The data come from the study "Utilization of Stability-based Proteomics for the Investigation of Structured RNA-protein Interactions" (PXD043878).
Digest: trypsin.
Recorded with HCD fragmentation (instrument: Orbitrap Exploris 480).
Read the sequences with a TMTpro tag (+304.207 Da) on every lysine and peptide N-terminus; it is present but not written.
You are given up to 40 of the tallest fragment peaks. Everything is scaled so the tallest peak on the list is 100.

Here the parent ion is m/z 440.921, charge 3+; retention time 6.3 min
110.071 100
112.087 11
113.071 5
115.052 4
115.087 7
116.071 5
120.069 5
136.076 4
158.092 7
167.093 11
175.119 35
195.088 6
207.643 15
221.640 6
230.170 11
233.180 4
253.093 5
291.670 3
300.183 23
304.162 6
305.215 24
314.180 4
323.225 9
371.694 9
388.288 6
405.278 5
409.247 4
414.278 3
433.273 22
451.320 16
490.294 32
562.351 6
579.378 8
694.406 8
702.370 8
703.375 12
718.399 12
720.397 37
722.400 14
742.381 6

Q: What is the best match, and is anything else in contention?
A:
  AGGHDAGK: very high, 98%

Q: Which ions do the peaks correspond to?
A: immonium H = 110.071, GH-CO internal = 167.093, GH internal = 195.088, HD internal = 253.093, intact tag = 305.215, b4 2+ = 314.180, b5 2+ = 371.694, a2 = 405.278, b2 = 433.273, y1 = 451.320, b3 = 490.294, y3-NH3 = 562.351, y3 = 579.378, y4 = 694.406, b5 = 742.381

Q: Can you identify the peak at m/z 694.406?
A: For m/z 694.406, the assignment is y4: the last 4 residues (DAGK), charge 1+.

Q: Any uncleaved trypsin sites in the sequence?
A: Zero.